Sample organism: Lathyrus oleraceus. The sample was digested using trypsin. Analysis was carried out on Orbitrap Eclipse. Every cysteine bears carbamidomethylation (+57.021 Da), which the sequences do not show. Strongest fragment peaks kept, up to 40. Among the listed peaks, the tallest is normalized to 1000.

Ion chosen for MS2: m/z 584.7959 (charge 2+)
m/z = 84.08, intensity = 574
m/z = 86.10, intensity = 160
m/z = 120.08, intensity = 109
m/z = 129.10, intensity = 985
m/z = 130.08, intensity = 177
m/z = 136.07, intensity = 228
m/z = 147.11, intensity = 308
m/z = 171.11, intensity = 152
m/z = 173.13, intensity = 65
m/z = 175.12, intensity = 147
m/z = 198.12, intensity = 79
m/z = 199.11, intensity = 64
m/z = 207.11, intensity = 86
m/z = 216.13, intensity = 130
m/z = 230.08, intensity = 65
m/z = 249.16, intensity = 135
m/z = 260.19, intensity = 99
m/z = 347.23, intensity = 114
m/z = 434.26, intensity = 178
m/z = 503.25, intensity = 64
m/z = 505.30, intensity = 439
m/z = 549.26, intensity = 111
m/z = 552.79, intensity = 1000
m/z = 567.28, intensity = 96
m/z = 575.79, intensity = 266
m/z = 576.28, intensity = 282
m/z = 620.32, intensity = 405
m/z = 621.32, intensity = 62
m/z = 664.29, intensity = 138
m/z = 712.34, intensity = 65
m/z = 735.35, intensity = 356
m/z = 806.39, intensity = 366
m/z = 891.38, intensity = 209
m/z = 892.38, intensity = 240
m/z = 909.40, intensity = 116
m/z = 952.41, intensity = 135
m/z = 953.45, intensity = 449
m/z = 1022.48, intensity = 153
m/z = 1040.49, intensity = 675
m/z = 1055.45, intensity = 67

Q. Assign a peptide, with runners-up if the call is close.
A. KSFADN[Deamidated]ASSLK
Probability: 0.99
Could also be: n/a

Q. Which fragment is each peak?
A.
| m/z | ion |
|---|---|
| 84.08 | K-NH3 immonium |
| 86.10 | L/I immonium |
| 120.08 | F immonium |
| 129.10 | y1-H2O |
| 130.08 | y1-NH3 |
| 147.11 | y1 |
| 198.12 | b2-H2O |
| 199.11 | b2-NH3 |
| 216.13 | b2 |
| 260.19 | y2 |
| 347.23 | y3 |
| 434.26 | y4 |
| 505.30 | y5 |
| 549.26 | b5 |
| 575.79 | precursor-H2O^2 |
| 576.28 | precursor-NH3^2 |
| 620.32 | y6 |
| 664.29 | b6 |
| 735.35 | y7 |
| 806.39 | y8 |
| 891.38 | b9-H2O |
| 892.38 | b9-NH3 |
| 909.40 | b9 |
| 953.45 | y9 |
| 1022.48 | b10 |
| 1040.49 | y10 |

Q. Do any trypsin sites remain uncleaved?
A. Number missed: 1, directly after K1.

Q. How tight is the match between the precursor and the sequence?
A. By calculation the m/z is 584.7959, which means an error of +0.1 ppm.

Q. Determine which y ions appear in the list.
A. y1, y2, y3, y4, y5, y6, y7, y8, y9 and y10.

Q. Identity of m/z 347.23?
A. At m/z 347.23 the ion is y3, which denotes the last 3 residues (SLK), charge 1+.